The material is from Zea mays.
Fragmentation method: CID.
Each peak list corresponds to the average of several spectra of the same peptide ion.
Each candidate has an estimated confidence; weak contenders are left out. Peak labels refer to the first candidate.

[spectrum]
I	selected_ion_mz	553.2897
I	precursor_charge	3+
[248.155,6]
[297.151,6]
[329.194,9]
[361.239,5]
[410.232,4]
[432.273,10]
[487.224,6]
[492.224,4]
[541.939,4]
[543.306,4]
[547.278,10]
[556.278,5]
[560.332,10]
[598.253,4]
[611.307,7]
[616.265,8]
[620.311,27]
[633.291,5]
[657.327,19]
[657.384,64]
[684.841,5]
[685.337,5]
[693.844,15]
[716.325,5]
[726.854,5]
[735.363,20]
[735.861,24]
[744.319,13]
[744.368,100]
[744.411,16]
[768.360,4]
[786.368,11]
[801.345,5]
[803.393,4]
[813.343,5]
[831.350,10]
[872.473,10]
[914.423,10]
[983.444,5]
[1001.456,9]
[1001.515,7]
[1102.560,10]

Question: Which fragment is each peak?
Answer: {"y2": 248.155, "int PQA": 297.151, "y6(2+)": 329.194, "y3": 361.239, "int PQAI": 410.232, "y4": 432.273, "int TFHT": 487.224, "b9-H2O(2+)": 492.224, "y5-NH3": 543.306, "p-H2O(3+)": 547.278, "b5": 556.278, "y5": 560.332, "y11-H2O(2+)": 611.307, "y11(2+)": 620.311, "b6": 657.327, "y6": 657.384, "y12-H2O(2+)": 684.841, "y12-NH3(2+)": 685.337, "y12(2+)": 693.844, "y13-H2O(2+)": 735.363, "y13-NH3(2+)": 735.861, "y13(2+)": 744.368, "y7": 744.411, "b7-H2O": 768.360, "b7": 786.368, "y8": 872.473, "b8": 914.423, "b9-H2O": 983.444, "b9": 1001.456, "y9": 1001.515, "y10": 1102.560}

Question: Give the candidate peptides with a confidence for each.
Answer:
* GITFHTEQSPQAITK | confident, 99%

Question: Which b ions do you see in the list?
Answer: b5, b6, b7, b8 and b9.

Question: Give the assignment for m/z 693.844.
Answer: m/z 693.844 is y12(2+): the last 12 residues (FHTEQSPQAITK), charge 2+.

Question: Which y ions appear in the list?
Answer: y2, y3, y4, y5, y6, y7, y8, y9, y10, y11, y12 and y13.